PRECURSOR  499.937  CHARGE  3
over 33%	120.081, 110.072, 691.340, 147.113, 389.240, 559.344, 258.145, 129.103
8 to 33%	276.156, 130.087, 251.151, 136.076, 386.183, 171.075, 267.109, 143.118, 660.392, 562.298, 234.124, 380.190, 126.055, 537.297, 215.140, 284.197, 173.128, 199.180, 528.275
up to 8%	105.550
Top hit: (-17.03)-QSIIHEFTGLLEK
Certainty: 0.99
Mods: cyclisation to pyroglutamate on the N-terminus | Elemental formula: C69H108N16O21 | Theoretical neutral mass: 1496.7875 Da | Taxon: Bacillus subtilis | Observed mass: 1496.789 Da
Assigned peaks:
110.072: immonium H
120.081: immonium F
129.103: y1-H2O
130.087: y1-NH3
147.113: y1
171.075: a2
251.151: int. IH
258.145: y2-H2O
267.109: int. HE
276.156: y2
284.197: int. GLL
380.190: int. IHE
389.240: y3
528.275: y9-H2O^2+
559.344: y5
562.298: b5
660.392: y6
691.340: b6

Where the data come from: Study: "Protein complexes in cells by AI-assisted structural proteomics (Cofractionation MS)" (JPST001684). The sample under study is from Bacillus subtilis subsp. subtilis str. 168. Conditions of this sample: strain: 168. Proteolysis was carried out with trypsin. MS used: Q Exactive.